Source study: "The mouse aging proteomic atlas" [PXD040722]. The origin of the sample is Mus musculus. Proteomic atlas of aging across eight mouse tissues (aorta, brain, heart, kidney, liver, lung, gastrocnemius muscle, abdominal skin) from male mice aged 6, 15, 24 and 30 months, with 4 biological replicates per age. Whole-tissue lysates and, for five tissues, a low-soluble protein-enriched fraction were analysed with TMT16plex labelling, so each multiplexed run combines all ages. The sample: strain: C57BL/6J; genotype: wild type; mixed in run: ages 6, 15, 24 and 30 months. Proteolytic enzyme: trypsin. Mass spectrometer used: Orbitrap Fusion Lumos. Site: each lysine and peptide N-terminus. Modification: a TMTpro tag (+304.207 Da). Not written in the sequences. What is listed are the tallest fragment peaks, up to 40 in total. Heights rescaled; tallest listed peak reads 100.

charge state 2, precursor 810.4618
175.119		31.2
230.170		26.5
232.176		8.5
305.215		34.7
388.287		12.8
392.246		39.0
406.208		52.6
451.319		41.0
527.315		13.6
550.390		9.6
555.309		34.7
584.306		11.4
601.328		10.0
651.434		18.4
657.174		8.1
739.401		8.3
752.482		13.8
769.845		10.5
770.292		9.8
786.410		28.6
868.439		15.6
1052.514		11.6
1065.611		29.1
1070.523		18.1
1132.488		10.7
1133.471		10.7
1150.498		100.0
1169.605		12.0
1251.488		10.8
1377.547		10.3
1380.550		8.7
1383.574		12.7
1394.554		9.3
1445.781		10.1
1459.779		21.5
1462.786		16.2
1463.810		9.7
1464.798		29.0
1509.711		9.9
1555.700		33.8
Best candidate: SYPSETTVK
Estimated confidence: 99%
Other contenders: -
Calculated mass: 1618.9063 Da; Error: +1.7 ppm; Bonds covered: 7 of 8; From protein: Laminin subunit gamma-1 (Lamc1, P02468); Peptide ends: one end was not made by the enzyme
Interpreted peaks: y1 at 451.319, b1 at 392.246, tag ion at 305.215, b2 at 555.309, y7 at 1065.611, y3 at 651.434, b7 at 1070.523, b5 at 868.439, y4 at 752.482, a2 at 527.315, b8 at 1169.605, b7-H2O at 1052.514, y2 at 550.390, b4 at 739.401